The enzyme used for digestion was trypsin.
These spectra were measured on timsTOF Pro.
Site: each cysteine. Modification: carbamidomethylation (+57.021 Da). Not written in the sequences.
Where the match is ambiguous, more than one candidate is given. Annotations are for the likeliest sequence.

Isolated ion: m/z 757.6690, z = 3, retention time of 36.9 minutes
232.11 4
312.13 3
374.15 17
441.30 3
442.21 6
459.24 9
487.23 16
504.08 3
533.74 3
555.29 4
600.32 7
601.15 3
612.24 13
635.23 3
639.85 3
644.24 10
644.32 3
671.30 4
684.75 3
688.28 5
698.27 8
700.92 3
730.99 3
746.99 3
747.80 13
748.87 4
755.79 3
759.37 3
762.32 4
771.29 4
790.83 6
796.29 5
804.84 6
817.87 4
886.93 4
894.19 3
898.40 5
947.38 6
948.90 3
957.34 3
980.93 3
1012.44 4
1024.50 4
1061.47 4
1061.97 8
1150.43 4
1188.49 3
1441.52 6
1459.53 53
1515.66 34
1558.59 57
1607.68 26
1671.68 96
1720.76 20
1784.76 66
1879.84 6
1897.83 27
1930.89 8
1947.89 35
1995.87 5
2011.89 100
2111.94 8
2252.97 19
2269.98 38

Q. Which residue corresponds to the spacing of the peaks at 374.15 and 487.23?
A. A gap of 113.08 fits leucine or isoleucine (L/I), residue mass 113.08.

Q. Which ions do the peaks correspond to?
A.
688.28 → y5
1150.43 → y9
644.24 → y10^2
1459.53 → y12
1558.59 → y13
1671.68 → y14
1784.76 → y15
1897.83 → y16
2011.89 → y17
374.15 → b3
487.23 → b4
600.32 → b5
612.24 → y10-CH4SO^2
635.23 → y10-H2O^2
1441.52 → y12-H2O
771.29 → y13-NH3^2
1607.68 → y14-CH4SO
1720.76 → y15-CH4SO
1879.84 → y16-H2O
1947.89 → y17-CH4SO
232.11 → a2
459.24 → a4

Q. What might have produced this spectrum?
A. CVNIILVGDHGM(ox)EESHCER 99%

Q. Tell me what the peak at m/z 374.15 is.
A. The ion b3 gives the peak at m/z 374.15; it corresponds to the first 3 residues (CVN), charge 1+.